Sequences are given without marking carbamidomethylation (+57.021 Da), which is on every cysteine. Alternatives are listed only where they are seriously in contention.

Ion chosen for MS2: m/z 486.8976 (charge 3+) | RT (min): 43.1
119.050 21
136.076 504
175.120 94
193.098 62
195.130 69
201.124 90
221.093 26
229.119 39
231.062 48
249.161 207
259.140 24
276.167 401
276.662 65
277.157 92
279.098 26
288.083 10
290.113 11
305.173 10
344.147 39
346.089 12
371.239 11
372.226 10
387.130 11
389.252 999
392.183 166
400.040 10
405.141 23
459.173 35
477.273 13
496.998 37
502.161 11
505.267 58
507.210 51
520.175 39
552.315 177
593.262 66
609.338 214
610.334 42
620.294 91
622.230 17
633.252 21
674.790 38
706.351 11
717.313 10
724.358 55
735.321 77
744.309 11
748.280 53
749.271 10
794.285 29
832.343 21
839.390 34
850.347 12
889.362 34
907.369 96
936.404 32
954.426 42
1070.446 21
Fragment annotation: Imm-Y at 136.076; y1 at 175.120; internal GY-CO at 193.098; y3^2 at 195.130; internal DL-CO at 201.124; internal GY at 221.093; internal DL at 229.119; internal DN[Deamidated] at 231.062; a2 at 249.161; y2 at 276.167; y4^2 at 276.662; b2 at 277.157; internal YD at 279.098; internal N[Deamidated]DG at 288.083; y5^2 at 305.173; internal DLD at 344.147; internal DN[Deamidated]D at 346.089; y3-H2O at 371.239; y3-NH3 at 372.226; y3 at 389.252; b3 at 392.183; internal DLDN[Deamidated] at 459.173; a4 at 477.273; b4 at 505.267; internal YDLD at 507.210; y4 at 552.315; y5 at 609.338; b5 at 620.294; y6-H2O at 706.351; b6-H2O at 717.313; y6 at 724.358; b6 at 735.321; b7-H2O at 832.343; y7 at 839.390; b7 at 850.347; b8-H2O at 889.362; b8 at 907.369; y8-H2O at 936.404; y8 at 954.426; b9 at 1070.446
Plausible peptides:
1. LYDLDN[Deamidated]DGYITR 99%
Modified residues: deamidation on N6; Mass error: +2.4 ppm; Explained intensity: 90%; Precursor neutral mass: 1457.671 Da; Stretches of unproven order: L1-Y2

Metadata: Organism(s): Homo sapiens. Digestion of the proteins employed trypsin. Fragmentation was done with HCD.